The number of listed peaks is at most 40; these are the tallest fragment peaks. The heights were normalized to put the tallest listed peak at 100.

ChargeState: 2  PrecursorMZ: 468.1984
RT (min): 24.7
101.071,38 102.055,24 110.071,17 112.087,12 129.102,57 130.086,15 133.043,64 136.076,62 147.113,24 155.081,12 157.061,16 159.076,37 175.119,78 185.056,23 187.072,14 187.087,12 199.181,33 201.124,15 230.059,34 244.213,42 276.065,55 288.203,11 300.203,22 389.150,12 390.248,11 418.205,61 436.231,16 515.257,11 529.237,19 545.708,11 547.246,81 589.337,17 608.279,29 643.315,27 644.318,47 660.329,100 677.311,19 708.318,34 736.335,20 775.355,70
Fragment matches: [(175.12, "y1+"), (418.21, "y3+"), (547.25, "y4+"), (660.33, "y5+"), (775.36, "y6+"), (276.07, "b2+"), (389.15, "b3+"), (529.24, "y4-H2O+"), (133.04, "a1+"), (102.06, "Imm-E"), (112.09, "Imm-R-NH3")]
Leading candidate: C[Carbamidomethyl]DLENER
ID confidence: 99%
Alternatives: none found
Modified residues: carbamidomethylation on C1
Molecular formula: C35H58N12O16S
Monoisotopic mass: 934.3814 Da
Precursor error: +0.9 ppm
Matched intensity: 44%
Backbone bonds with an ion: 5 of 6
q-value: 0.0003

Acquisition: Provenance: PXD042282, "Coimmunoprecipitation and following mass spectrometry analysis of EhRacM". The origin of the sample is Entamoeba histolytica HM-1:IMSS. Enzyme: trypsin. What were the spectra measured on? Orbitrap Fusion Lumos.